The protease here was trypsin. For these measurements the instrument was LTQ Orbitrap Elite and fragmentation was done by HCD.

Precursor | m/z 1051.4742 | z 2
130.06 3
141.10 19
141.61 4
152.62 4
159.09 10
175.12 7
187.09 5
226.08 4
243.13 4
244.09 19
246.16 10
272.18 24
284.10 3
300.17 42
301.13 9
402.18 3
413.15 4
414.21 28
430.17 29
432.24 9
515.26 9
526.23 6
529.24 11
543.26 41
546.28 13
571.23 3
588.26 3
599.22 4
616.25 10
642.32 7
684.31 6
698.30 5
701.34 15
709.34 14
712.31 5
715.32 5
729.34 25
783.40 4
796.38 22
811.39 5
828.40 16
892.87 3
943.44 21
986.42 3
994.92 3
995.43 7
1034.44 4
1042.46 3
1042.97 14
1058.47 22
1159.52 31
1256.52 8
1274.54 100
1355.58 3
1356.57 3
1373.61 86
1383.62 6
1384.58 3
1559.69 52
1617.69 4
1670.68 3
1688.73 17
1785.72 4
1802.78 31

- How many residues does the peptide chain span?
  16 residues in total.

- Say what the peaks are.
  159.09 immonium W | 175.12 y1 | 226.08 internal-NE-H2O | 244.09 internal-NE | 246.16 y2 | 272.18 a2 | 300.17 b2 | 301.13 internal-WN | 414.21 b3 | 430.17 internal-WNE | 432.24 y3 | 515.26 a4 | 526.23 b4-NH3 | 529.24 internal-NEWV | 543.26 b4 | 546.28 y4 | 616.25 internal-WNEW | 701.34 a5 | 709.34 y5 | 712.31 b5-NH3 | 729.34 b5 | 796.38 y6 | 828.40 b6 | 986.42 y15-NH3 2+ | 994.92 y15 2+ | 1042.46 parent-H2O 2+ | 1042.97 parent-NH3 2+ | 1058.47 y8 | 1256.52 y10-H2O | 1274.54 y10 | 1356.57 y11-NH3 | 1373.61 y11 | 1559.69 y12 | 1688.73 y13 | 1802.78 y14

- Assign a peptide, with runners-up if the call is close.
  IWNEWVDTDFSYNWAR - 99%

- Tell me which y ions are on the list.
  y1, y2, y3, y4, y5, y6, y8, y10, y11, y12, y13, y14 and y15.